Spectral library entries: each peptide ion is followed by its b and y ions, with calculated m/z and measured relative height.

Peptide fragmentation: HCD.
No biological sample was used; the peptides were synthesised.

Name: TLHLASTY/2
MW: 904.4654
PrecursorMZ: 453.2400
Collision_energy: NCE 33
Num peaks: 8
182.081 100 y1
215.139 3 b2
283.129 17 y2
352.198 82 b3
465.282 37 b4
536.319 33 b5
623.351 9 b6
724.399 3 b7

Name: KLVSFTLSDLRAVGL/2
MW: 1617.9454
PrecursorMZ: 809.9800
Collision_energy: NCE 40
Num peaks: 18
132.102 2 y1
189.123 3 y2
242.186 13 b2
341.255 16 b3
428.287 4 b4
515.330 20 y5
575.355 4 b5
628.414 100 y6
676.403 2 b6
743.441 6 y7
830.473 21 y8
943.557 18 y9
991.546 3 b9
1044.605 30 y10
1191.673 18 y11
1278.705 38 y12
1377.774 22 y13
1490.858 6 y14

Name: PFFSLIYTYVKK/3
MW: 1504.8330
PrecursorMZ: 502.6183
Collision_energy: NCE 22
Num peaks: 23
147.113 11 y1
245.128 22 b2
269.173 3 y4^2+
275.208 7 y2
319.697 18 y5^2+
374.276 11 y3
392.197 5 b3
401.229 63 y6^2+
457.771 13 y7^2+
479.229 9 b4
514.313 5 y8^2+
537.340 35 y4
557.829 12 y9^2+
592.313 69 b5
631.363 87 y10^2+
638.387 64 y5
704.897 44 y11^2+
705.397 100 b6
801.451 69 y6
868.460 9 b7
914.535 6 y7
969.508 2 b8
1114.651 2 y9

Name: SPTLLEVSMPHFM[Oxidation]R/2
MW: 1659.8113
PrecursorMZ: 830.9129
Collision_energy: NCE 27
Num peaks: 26
175.119 7 y1
185.092 8 b2
286.140 18 b3
322.154 6 y2
399.224 42 b4
469.223 8 y3
512.308 38 b5
575.263 4 y9^2+
606.282 5 y4
631.805 6 y10^2+
641.350 41 b6
688.347 10 y11^2+
703.334 100 y5
738.871 9 y12^2+
740.419 31 b7
787.397 7 y13^2+
827.451 17 b8
834.375 31 y6
921.407 93 y7
958.491 6 b9
1020.475 60 y8
1149.518 86 y9
1192.603 4 b11
1262.602 59 y10
1375.686 8 y11
1476.734 10 y12

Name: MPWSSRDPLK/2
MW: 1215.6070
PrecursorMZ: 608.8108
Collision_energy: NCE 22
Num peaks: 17
147.113 15 y1
229.101 6 b2
260.197 1 y2
357.250 100 y3
415.180 4 b3
472.277 1 y4
494.764 18 y8^2+
502.212 2 b4
535.758 8 b9^2+
543.291 40 y9^2+
715.410 2 y6
745.345 1 b6
802.442 9 y7
860.372 92 b7
988.521 10 y8
1070.509 14 b9
1085.574 5 y9

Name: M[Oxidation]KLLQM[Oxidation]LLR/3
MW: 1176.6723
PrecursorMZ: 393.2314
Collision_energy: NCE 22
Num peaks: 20
175.119 20 y1
201.147 4 y3^2+
251.657 2 b4^2+
274.665 17 y4^2+
276.138 8 b2
288.203 68 y2
315.686 18 b5^2+
338.694 17 y5^2+
389.204 32 b6^2+
395.236 9 y6^2+
401.287 100 y3
445.746 2 b7^2+
451.778 7 y7^2+
502.306 17 b4
515.826 18 y8^2+
548.323 85 y4
630.364 13 b5
676.381 8 y5
777.400 5 b6
789.465 2 y6

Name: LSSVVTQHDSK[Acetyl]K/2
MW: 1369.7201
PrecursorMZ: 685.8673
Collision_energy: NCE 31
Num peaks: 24
147.113 10 y1
201.123 16 b2
288.155 10 b3
317.218 11 y2
387.224 12 b4
404.250 18 y3
443.225 10 y7^2+
484.246 2 b9^2+
486.292 2 b5
492.759 23 y8^2+
519.277 16 y4
542.293 14 y9^2+
585.809 30 y10^2+
629.325 40 y11^2+
656.336 36 y5
784.395 18 y6
885.442 100 y7
967.484 12 b9
984.511 80 y8
1054.516 3 b10
1083.579 15 y9
1170.611 21 y10
1224.622 6 b11
1257.643 8 y11

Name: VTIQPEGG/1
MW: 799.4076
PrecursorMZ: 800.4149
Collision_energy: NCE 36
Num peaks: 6
201.123 12 b2
262.103 6 y3
314.207 2 b3
359.156 100 y4
442.266 9 b4
487.215 4 y5

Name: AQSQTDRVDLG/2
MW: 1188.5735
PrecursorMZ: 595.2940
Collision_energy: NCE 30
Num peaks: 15
189.123 10 y2
200.103 54 b2
287.135 8 b3
304.150 3 y3
495.746 1 y9^2+
501.236 11 b9^2+
557.778 2 b10^2+
559.320 7 y5
674.347 9 y6
775.394 27 y7
787.369 4 b7
886.438 8 b8
903.453 14 y8
990.485 100 y9
1001.465 20 b9

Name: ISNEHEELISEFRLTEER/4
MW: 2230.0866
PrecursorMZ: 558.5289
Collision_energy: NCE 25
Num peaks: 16
201.123 4 b2
304.162 3 y2
475.756 5 y7^2+
540.278 1 y8^2+
583.794 16 y9^2+
596.636 4 y14^3+
639.650 2 y15^3+
640.336 8 y10^2+
677.664 22 y16^3+
696.878 4 y11^2+
706.675 100 y17^3+
761.399 2 y12^2+
825.920 3 y13^2+
839.353 2 b7
894.450 2 y14^2+
952.437 4 b8

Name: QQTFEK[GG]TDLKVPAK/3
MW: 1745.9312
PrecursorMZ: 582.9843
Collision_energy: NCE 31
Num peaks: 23
147.113 42 y1
218.150 11 y2
257.124 11 b2
315.203 100 y3
328.229 27 y6^2+
358.172 3 b3
385.742 4 y7^2+
414.271 27 y4
436.266 14 y8^2+
542.366 17 y5
557.335 38 y9^2+
603.293 2 b9^2+
621.856 27 y10^2+
634.283 4 b5
655.450 20 y6
695.390 35 y11^2+
745.914 53 y12^2+
770.477 15 y7
800.920 4 b13^2+
809.944 3 y13^2+
871.525 19 y8
1113.663 3 y9
1242.705 2 y10

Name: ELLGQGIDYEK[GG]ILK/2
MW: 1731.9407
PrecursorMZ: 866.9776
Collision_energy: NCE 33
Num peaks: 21
147.113 18 y1
243.134 69 b2
260.197 21 y2
373.281 10 y3
413.239 7 b4
541.298 4 b5
615.419 24 y4
660.862 4 y10^2+
689.372 8 y11^2+
744.461 19 y5
745.914 5 y12^2+
907.525 35 y6
989.494 3 b9
1022.552 74 y7
1118.536 10 b10
1135.636 24 y8
1192.657 100 y9
1320.716 12 y10
1360.674 7 b11
1377.737 48 y11
1490.821 10 y12